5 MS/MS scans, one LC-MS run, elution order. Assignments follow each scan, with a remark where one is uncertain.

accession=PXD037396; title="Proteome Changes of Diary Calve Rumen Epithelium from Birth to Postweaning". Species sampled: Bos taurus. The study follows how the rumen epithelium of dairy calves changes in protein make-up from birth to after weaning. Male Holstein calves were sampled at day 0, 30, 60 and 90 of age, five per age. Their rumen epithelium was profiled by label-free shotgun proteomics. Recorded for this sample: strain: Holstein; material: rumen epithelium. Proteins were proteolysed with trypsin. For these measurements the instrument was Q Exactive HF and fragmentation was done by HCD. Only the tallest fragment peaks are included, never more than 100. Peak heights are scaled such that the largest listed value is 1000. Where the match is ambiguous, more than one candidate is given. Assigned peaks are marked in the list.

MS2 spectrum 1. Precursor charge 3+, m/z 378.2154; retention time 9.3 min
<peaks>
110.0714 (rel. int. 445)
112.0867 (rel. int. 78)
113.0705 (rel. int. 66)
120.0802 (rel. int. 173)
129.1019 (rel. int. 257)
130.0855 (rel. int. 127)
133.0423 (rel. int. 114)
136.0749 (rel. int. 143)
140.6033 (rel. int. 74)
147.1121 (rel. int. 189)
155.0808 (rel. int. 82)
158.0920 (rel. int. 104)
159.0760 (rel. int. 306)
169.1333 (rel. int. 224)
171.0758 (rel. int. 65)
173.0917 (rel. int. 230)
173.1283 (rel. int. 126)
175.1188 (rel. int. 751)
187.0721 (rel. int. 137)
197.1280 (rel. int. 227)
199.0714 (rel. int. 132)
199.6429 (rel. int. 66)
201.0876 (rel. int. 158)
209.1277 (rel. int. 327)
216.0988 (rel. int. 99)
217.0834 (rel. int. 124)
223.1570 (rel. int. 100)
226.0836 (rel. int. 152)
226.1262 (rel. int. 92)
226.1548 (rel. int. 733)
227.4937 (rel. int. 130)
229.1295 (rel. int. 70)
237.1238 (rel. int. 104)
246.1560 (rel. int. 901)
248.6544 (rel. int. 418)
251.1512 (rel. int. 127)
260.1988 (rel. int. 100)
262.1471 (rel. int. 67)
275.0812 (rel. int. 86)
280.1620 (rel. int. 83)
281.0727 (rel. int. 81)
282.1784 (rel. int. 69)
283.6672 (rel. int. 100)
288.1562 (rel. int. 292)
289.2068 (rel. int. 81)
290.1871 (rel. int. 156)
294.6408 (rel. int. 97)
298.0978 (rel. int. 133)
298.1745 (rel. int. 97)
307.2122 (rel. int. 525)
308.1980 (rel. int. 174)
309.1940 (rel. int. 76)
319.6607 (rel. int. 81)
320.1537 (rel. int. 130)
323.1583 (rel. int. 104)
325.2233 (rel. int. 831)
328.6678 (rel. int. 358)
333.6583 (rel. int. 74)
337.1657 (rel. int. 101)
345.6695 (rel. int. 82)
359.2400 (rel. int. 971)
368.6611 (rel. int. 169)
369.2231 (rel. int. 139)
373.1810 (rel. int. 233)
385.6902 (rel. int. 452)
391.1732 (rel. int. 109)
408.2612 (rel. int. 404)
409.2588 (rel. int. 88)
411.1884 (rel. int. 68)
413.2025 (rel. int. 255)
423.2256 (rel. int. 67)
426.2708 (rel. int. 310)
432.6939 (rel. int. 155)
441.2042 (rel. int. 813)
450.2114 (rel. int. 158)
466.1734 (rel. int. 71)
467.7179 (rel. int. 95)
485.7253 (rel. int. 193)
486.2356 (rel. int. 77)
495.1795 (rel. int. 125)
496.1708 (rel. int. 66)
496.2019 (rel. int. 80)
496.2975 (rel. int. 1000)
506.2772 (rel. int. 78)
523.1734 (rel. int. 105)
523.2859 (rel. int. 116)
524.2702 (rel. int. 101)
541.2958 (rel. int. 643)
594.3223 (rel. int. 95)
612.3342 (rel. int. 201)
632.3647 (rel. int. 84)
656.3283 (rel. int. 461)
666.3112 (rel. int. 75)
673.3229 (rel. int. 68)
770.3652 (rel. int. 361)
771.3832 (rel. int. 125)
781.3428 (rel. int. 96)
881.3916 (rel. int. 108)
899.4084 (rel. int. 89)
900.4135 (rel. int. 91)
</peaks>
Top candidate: unidentified
Observed mass: 1131.624 Da

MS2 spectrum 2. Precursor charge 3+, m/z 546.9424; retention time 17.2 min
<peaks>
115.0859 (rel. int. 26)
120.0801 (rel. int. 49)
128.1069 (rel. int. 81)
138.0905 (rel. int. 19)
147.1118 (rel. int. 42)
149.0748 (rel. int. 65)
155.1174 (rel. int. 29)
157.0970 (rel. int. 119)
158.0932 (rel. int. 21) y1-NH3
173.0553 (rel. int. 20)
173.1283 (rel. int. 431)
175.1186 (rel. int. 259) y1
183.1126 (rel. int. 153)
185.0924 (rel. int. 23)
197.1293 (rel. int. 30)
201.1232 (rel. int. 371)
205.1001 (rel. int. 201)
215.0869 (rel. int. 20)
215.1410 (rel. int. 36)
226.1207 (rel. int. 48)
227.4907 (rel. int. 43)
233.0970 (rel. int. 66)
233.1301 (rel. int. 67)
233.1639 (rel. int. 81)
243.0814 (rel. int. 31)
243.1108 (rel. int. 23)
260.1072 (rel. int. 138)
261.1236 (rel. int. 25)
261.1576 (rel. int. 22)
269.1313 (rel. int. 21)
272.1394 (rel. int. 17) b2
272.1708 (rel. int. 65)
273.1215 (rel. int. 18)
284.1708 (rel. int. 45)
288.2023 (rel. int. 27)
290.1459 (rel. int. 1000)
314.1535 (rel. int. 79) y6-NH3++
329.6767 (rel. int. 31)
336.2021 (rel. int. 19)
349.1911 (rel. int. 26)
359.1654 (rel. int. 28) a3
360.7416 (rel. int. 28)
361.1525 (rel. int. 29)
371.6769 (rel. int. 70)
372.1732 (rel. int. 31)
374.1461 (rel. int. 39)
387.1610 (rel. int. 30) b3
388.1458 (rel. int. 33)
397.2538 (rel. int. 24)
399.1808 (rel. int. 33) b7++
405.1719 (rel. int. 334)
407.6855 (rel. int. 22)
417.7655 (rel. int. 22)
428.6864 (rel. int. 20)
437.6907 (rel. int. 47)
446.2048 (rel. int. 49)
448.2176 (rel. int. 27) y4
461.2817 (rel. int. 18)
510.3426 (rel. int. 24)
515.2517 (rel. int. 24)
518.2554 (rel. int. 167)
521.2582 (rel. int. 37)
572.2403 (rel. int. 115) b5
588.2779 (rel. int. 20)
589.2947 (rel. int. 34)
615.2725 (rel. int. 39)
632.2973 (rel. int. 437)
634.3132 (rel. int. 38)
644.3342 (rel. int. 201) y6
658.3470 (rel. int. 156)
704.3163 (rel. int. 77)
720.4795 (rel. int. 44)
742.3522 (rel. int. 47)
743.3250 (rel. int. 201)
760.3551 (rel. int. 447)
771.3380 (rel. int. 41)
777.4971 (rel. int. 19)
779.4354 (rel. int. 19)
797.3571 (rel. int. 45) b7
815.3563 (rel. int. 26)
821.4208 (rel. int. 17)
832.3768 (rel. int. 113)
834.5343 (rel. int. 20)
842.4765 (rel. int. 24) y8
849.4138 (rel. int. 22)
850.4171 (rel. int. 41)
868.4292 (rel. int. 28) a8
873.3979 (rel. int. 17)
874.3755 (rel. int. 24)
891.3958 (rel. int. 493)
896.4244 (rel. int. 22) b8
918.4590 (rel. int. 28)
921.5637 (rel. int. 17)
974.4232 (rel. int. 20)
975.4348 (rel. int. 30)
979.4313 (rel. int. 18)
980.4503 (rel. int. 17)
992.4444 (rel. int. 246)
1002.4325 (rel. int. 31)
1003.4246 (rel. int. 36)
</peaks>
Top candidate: DRDGQPQVVPVEGSR
Probability: 0.90
Next best: n/a
Formula: C67H111N23O25
Precursor mass error: -4.1 ppm
Cleavages seen: 8 of 14
Observed mass: 1637.805 Da
Order taken from the database: D1-R2, G4-Q5, P6-Q7, P10-V11, E12-S14
Probably co-isolated: GDSGGPLIIHK [z=2] - 147.1118 [y1] | 173.0553 [b2] | 284.1708 [y2] | 397.2538 [y3] | 510.3426 [y4] | 720.4795 [y6] | 777.4971 [y7]

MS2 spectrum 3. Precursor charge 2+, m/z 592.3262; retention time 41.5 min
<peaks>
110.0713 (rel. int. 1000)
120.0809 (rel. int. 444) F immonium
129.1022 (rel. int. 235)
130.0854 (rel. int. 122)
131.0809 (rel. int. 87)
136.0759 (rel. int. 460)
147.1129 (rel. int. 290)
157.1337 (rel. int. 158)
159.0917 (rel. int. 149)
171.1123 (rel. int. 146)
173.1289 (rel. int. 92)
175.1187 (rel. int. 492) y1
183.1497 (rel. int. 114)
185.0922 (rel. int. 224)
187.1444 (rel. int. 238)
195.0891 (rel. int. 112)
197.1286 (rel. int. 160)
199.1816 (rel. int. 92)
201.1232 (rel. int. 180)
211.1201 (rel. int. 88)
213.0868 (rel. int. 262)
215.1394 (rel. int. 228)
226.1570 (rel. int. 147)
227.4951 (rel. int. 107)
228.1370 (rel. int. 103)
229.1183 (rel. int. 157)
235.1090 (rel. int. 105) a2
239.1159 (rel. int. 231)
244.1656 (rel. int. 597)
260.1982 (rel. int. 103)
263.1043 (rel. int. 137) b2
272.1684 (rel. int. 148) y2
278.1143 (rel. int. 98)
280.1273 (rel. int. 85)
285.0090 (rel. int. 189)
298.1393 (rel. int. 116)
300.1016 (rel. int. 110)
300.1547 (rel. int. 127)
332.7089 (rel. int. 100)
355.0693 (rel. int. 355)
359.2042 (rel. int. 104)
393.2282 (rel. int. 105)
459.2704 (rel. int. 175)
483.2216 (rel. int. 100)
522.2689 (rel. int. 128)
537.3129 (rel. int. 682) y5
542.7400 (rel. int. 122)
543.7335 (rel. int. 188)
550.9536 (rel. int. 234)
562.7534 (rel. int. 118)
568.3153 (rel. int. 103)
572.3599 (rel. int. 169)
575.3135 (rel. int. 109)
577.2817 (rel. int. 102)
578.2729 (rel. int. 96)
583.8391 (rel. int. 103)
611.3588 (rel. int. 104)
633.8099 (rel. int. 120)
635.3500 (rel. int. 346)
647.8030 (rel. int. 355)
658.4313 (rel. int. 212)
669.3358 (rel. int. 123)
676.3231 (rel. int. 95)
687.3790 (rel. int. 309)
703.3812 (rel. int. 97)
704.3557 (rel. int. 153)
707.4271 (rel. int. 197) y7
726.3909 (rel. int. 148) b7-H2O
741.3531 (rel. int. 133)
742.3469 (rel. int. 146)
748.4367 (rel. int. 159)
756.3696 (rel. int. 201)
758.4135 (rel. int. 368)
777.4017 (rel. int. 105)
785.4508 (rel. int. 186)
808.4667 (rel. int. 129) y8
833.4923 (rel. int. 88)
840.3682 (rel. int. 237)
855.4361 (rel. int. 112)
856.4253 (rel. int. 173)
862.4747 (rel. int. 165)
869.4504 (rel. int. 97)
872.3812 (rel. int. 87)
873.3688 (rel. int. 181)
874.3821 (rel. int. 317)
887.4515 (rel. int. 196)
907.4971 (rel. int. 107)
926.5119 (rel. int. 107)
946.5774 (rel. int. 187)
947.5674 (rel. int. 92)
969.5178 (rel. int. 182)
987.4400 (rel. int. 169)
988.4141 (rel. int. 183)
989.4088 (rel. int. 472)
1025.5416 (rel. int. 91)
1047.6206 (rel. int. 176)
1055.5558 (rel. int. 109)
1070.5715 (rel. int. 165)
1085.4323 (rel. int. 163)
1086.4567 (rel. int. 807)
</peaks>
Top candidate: FDLTGIPPAPR
Probability: 0.75
Next best: n/a
Observed mass: 1182.638 Da
Probably co-isolated: SAYNIFIAER [z=2] - 635.3500 [y5] | 748.4367 [y6] | 862.4747 [y7] | 1025.5416 [y8]

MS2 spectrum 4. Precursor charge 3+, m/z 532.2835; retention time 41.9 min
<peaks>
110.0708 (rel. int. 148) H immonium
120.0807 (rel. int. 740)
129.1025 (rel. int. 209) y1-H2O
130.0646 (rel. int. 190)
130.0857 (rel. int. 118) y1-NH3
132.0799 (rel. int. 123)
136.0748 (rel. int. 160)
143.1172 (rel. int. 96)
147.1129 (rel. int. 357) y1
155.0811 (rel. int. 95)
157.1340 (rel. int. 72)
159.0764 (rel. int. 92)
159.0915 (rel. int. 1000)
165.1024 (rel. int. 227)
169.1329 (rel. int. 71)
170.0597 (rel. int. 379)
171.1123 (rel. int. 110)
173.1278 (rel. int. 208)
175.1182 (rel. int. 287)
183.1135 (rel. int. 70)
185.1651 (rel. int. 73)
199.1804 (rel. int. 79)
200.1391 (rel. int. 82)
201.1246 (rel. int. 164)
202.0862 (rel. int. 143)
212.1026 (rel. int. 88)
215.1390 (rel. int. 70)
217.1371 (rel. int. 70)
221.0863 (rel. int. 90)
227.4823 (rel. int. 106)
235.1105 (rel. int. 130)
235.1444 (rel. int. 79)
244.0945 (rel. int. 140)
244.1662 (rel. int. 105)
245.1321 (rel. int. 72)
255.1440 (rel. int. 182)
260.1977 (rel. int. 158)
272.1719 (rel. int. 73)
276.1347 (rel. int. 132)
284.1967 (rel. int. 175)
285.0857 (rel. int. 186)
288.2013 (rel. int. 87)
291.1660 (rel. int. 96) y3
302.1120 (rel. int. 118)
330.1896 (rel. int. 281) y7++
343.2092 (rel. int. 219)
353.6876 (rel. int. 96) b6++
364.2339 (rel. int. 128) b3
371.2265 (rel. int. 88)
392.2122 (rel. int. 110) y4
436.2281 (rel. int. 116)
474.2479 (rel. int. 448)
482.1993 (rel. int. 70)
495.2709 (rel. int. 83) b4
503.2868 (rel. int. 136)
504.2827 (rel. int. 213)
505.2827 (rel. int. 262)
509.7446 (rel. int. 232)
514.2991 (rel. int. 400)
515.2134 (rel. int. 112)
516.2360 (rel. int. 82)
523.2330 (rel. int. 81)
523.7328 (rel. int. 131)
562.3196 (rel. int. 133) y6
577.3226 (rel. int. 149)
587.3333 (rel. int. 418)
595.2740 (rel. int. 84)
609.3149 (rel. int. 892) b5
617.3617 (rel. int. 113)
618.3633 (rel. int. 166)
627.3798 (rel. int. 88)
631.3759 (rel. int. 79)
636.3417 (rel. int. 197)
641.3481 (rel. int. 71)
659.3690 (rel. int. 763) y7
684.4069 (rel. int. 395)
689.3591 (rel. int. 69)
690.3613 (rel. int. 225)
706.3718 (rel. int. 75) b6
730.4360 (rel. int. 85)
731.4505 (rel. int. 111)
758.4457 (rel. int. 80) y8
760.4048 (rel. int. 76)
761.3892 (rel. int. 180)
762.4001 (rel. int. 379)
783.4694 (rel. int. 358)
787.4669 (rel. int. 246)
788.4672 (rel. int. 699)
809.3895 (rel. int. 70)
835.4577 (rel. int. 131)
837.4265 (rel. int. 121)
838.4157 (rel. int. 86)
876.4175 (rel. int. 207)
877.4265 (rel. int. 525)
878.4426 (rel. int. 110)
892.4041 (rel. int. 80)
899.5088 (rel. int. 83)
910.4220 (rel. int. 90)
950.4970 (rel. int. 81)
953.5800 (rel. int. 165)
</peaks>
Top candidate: IHLMNPMVPGLTGSK
Probability: 0.99
Next best: n/a
Formula: C70H119N19O19S2
Precursor mass error: -5.3 ppm
Cleavages seen: 10 of 14
Observed mass: 1593.829 Da
Order taken from the database: I1-L3, G10-L11, G13-S14

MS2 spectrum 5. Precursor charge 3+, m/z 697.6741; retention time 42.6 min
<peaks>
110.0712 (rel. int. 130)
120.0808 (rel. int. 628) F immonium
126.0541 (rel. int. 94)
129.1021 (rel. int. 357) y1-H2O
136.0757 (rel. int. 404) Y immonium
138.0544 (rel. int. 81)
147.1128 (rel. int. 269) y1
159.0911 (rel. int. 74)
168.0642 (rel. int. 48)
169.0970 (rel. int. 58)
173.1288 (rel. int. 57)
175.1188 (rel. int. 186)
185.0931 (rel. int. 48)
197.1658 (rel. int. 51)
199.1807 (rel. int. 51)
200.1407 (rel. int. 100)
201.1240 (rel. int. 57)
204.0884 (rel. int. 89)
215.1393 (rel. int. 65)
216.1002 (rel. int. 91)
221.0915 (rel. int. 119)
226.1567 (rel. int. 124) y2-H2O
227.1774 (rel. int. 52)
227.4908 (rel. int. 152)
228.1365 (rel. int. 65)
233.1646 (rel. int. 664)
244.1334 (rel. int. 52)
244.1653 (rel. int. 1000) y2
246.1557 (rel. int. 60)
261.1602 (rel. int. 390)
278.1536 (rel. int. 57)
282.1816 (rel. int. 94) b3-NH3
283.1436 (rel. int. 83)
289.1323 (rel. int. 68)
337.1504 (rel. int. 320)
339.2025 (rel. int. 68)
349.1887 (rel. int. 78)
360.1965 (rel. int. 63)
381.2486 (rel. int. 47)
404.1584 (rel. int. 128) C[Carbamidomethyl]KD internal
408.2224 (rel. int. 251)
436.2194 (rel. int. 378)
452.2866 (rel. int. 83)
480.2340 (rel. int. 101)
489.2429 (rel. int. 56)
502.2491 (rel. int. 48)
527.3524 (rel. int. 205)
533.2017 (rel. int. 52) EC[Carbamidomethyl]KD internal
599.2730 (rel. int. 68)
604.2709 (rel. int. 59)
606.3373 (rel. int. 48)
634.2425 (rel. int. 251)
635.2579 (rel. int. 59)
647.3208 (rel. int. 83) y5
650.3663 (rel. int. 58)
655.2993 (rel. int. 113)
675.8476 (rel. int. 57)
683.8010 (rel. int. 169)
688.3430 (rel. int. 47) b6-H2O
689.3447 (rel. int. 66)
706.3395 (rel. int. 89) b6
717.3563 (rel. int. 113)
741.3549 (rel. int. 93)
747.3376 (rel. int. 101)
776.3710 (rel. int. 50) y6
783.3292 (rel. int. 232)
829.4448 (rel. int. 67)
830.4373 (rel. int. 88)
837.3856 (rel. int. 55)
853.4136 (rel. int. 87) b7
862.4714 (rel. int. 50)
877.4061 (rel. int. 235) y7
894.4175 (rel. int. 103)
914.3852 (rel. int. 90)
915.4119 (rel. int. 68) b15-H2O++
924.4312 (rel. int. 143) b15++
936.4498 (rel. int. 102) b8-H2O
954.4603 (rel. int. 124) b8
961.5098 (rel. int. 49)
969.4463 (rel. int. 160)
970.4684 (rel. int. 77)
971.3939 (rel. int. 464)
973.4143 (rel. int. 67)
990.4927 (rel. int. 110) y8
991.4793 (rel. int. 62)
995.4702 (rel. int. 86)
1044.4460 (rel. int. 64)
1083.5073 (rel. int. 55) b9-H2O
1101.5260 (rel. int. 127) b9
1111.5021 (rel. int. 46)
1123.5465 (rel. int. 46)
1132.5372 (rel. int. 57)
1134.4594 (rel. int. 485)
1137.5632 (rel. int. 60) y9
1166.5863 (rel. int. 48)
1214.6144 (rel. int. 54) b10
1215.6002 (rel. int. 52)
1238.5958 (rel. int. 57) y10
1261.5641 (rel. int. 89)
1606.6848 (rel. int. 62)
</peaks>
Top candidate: KIGDEYFTFITEC[Carbamidomethyl]KDPK
Probability: 0.99
Next best: n/a
Formula: C95H143N21O30S
Precursor mass error: -1.2 ppm
Cleavages seen: 9 of 16
Organism: Bos taurus
Observed mass: 2090.000 Da
Order taken from the database: K1-Y6, C13-D15
Probably co-isolated: LFYGMSSEMAMK [z=2] - 261.1602 [b2] | 278.1536 [y2] | 349.1887 [y3] | 480.2340 [y4] | 914.3852 [y8] | 971.3939 [y9] | 1134.4594 [y10]